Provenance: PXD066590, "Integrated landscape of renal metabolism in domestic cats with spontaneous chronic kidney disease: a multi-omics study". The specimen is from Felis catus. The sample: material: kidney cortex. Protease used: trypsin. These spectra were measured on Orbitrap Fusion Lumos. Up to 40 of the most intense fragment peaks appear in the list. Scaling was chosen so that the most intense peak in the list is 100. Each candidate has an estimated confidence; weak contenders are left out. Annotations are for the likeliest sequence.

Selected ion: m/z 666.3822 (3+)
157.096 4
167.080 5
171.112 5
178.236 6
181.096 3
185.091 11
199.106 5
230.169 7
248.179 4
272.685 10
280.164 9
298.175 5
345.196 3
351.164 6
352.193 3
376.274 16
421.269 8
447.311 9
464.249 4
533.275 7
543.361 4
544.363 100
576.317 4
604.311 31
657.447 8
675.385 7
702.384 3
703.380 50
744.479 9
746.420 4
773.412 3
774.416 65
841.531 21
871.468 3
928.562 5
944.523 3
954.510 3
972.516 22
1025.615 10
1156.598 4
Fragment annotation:
376.27	y1+ +K[+229.1629]
447.31	y2+ +A
544.36	y3+ +P
272.69	y3++
657.45	y4+ +L
744.48	y5+ +S
841.53	y6+ +P
421.27	y6++
928.56	y7+ +S
1025.62	y8+ +P
345.20	b1+ +[+229.1629]-D
533.28	b3+ +ST
604.31	b4+ +A
703.38	b5+ +V
774.42	b6+ +A
871.47	b7+ +P
972.52	b8+ +T
1156.60	b10+ +PS
954.51	b8-H2O+
576.32	a4+
675.39	a5+
746.42	a6+
944.52	a8+
157.10	internal PS-CO
167.08	internal PS-H2O
171.11	internal AV
181.10	internal PT-H2O
185.09	internal PS
199.11	internal PT
280.16	internal PSL-H2O
298.18	internal PSL
230.17	whole tag
Best hit: [+229.1629]-DSTAVAPTPSPSLPAK[+229.1629] (0.99)
Modifications: a TMT 6/10/11-plex tag on the N-terminus and a TMT 6/10/11-plex tag on K16; Monoisotopic mass: 1996.1247 Da; Precursor error: +0.1 ppm; Intensity explained: 93%; Source protein: EGF-like domain-containing protein (LRP2, A0ABI8A380); Protein positions: 4605-4620; Taxon: Felis catus